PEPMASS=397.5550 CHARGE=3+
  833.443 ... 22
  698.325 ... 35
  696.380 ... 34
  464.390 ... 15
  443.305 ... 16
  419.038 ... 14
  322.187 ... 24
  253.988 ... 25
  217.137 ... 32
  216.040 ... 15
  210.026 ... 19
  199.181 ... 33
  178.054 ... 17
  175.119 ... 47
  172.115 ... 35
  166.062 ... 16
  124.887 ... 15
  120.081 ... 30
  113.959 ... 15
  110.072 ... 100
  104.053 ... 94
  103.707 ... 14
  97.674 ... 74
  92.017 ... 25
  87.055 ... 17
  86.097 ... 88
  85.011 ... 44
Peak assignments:
* 110.072 = immonium H
* 104.053 = immonium M
* 86.097 = immonium L/I
* 175.119 = y1+
* 696.380 = y5+
* 217.137 = a2+
* 120.081 = immonium F
* 322.187 = y2+
* 833.443 = y6+
* 87.055 = immonium N
Best match: MLIHNFIFR - probable
PTMs: none; Elemental formula: C57H87N15O11S; Theoretical neutral mass: 1189.6430 Da; Precursor error: +0.1 ppm; Backbone bonds with an ion: 4 of 8; Taxon: Leishmania tarentolae; Order not shown by the fragments: M1-I3, N5-I7

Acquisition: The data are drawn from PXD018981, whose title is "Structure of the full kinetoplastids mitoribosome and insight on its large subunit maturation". The study covers Leishmania tarentolae and Trypanosoma cruzi cruzi. Digested with trypsin. Mass spectrometer: Q Exactive. Fragmentation method: HCD.